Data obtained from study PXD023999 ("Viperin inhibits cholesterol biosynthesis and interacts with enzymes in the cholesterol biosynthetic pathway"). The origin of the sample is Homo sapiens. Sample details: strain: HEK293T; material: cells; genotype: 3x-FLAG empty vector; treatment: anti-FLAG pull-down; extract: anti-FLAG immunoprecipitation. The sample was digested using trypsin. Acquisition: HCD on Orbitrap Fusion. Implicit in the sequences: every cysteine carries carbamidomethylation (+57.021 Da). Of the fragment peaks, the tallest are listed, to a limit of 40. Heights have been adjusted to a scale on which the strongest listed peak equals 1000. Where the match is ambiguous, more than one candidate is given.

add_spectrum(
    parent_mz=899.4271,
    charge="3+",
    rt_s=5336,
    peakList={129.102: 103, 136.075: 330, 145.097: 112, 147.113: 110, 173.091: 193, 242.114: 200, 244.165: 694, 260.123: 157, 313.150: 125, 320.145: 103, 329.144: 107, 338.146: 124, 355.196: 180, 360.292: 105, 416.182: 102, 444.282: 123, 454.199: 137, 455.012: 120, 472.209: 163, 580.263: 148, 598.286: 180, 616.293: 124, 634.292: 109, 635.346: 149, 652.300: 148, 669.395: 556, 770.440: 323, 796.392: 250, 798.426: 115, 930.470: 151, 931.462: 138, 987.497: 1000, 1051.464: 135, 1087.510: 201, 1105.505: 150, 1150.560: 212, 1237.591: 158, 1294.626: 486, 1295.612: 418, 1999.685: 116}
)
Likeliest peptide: TASISSSPSEGTPTVGSYGCTPQSLPK (firm, 99%)
Monoisotopic mass: 2695.2647 Da
Intensity explained: 67%
Backbone bonds with an ion: 13 of 26
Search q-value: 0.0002
Organism: Homo sapiens
Neutral mass: 2695.259 Da
Fragment matches: 129.102 is y1-H2O, 136.075 is imm Y, 145.097 is a2, 147.113 is y1, 173.091 is b2, 242.114 is b3-H2O, 244.165 is y2, 260.123 is b3, 313.150 is int PQS, 355.196 is b4-H2O, 444.282 is y4, 616.293 is b7-H2O, 669.395 is y6, 770.440 is y7, 796.392 is y15++, 930.470 is y8, 987.497 is y9, 1105.505 is b12, 1150.560 is y10, 1237.591 is y11, 1294.626 is y12